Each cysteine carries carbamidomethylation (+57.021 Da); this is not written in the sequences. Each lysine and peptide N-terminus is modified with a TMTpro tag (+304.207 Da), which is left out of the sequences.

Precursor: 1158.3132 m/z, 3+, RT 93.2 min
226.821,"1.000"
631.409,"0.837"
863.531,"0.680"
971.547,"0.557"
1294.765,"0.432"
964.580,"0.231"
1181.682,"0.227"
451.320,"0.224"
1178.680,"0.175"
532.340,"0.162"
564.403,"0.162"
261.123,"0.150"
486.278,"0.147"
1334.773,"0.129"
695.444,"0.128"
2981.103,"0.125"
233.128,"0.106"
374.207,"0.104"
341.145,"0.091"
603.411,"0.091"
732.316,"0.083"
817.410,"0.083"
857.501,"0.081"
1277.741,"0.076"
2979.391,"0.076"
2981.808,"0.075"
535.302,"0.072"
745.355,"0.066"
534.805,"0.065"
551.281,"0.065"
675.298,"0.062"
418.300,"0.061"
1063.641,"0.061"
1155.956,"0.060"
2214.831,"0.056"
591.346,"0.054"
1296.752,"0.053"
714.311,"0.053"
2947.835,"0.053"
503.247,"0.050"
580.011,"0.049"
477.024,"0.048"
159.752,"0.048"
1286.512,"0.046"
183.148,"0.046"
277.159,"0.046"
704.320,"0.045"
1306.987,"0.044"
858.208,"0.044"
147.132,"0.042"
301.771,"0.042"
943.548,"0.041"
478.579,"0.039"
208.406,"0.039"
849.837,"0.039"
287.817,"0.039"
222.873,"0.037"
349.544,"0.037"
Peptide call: LNVPENPIIPYIEGDGIGVDVTPAMLK
Estimated probability: 0.99
PTMs: only the fixed ones
Precursor error: -0.2 ppm
Intensity explained: 64%
Bond coverage: 16 of 26
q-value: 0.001
Observed mass: 3471.918 Da
Order taken from the database: P4-E5, P7-I8, P10-I17, P23-A24
Fragment assignments: 233.128 PY-CO internal, 261.123 PY internal, 341.145 PEN internal, 374.207 IPY internal, 418.300 b1, 451.320 y1, 503.247 PYIE internal, 532.340 b2, 551.281 PENPI internal, 564.403 y2, 603.411 a3, 631.409 b3, 675.298 PYIEGD internal, 695.444 y3, 857.501 b5, 863.531 y5, 943.548 a6, 964.580 y6, 971.547 b6, 1063.641 y7, 1178.680 y8, 1181.682 b8, 1277.741 y9, 1294.765 b9, 1334.773 y10

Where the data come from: Digestion: trypsin. Instrument of acquisition: Orbitrap Fusion Lumos.